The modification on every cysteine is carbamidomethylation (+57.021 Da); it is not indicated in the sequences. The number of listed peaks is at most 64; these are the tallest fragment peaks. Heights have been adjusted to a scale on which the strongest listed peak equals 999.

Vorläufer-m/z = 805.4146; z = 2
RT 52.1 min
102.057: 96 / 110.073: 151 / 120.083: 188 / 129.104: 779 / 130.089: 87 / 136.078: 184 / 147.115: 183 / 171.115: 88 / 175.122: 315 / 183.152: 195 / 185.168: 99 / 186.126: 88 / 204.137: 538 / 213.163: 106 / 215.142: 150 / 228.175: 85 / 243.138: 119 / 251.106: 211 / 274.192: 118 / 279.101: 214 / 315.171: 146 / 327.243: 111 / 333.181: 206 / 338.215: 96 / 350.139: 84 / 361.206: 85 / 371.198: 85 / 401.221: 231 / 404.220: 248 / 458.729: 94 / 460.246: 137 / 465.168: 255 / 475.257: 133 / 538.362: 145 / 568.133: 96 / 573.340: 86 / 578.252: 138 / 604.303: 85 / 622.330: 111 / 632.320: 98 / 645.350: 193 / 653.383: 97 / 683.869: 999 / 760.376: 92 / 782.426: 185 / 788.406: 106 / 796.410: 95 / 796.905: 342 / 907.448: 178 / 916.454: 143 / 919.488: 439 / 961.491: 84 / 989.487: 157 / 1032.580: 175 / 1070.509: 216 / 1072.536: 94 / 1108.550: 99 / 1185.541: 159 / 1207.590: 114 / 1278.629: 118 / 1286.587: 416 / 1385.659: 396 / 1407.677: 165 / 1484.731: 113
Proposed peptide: DYADLLHEDLHIR (confident)
Modified residues: none; Calculated monoisotopic mass: 1608.7896 Da; Precursor error: +15.5 ppm; Share of listed intensity explained: 28%; Protein: Small ribosomal subunit protein uS3 (rpsC, A0A1D2KUI7); Location: 27-39; Precursor neutral mass: 1608.815 Da; Residues whose order the peaks leave open: D1-Y2, D9-I12
Ions assigned:
  175.122 y1
  653.383 y5
  782.426 y6
  919.488 y7
  460.246 y7(2+)
  1032.580 y8
  573.340 y9(2+)
  279.101 b2
  350.139 b3
  465.168 b4
  578.252 b5
  622.330 y10-17(2+)
  251.106 a2
  796.410 prec-18(2+)
  796.905 prec-17(2+)
  102.057 Imm-E
  110.073 Imm-H
  136.078 Imm-Y
Probably co-isolated: EDLREAFQFAAEGK, 2+, precursor 805.91. Ions: y1 147.115, y2 204.137, y3 333.181, y4 404.220, y5 475.257, b8 989.487, b10 1207.590, b11 1278.629, b12 1407.677

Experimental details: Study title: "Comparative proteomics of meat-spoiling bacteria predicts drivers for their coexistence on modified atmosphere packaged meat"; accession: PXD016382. Protein digestion was performed with trypsin. Acquired on Q Exactive HF-X with HCD.